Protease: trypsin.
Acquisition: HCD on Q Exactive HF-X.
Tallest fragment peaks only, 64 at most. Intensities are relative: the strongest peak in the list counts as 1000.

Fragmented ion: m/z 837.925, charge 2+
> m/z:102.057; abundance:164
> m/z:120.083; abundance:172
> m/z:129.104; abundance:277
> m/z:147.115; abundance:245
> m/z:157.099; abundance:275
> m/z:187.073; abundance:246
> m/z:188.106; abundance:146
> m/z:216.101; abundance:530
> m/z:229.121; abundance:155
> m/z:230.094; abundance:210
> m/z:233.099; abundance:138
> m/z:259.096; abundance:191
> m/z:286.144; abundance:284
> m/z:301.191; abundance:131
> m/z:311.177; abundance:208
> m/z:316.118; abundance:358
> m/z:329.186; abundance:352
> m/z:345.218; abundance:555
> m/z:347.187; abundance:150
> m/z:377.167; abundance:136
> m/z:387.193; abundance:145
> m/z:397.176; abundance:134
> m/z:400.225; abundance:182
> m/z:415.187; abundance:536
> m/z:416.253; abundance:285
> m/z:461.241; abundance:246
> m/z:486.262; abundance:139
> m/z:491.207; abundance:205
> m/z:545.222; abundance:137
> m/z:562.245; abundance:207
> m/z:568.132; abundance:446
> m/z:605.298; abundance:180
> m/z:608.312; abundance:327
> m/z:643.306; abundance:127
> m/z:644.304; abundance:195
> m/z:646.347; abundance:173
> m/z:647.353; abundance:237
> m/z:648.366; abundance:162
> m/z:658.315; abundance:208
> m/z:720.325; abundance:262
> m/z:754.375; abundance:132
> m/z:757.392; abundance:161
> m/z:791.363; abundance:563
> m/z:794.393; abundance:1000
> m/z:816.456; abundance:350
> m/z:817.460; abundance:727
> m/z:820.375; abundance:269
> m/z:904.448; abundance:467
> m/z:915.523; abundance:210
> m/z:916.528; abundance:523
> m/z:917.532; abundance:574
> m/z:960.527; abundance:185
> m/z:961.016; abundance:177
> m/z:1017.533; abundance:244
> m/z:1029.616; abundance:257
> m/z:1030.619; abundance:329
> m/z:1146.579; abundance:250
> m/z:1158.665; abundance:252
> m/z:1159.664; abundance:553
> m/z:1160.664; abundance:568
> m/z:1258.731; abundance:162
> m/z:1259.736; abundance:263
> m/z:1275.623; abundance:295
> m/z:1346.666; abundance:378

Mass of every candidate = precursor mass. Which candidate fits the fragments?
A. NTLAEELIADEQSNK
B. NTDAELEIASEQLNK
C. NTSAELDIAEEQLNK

Answer: A (NTLAEELIADEQSNK). In terms of matched b and y ions, the counts are 13 for A, 2 for B and 2 for C.

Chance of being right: 99%
Assignments:
m/z 147.12: y1
m/z 605.30: y5
m/z 720.33: y6
m/z 791.36: y7
m/z 904.45: y8
m/z 1017.53: y9
m/z 1146.58: y10
m/z 1275.62: y11
m/z 1346.67: y12
m/z 216.10: b2
m/z 329.19: b3
m/z 400.23: b4
m/z 658.32: b6
m/z 129.10: y1-H2O
m/z 311.18: b3-H2O
m/z 754.38: b7-NH3
m/z 188.11: a2
m/z 301.19: a3
m/z 316.12: internal ADE
m/z 102.06: immonium E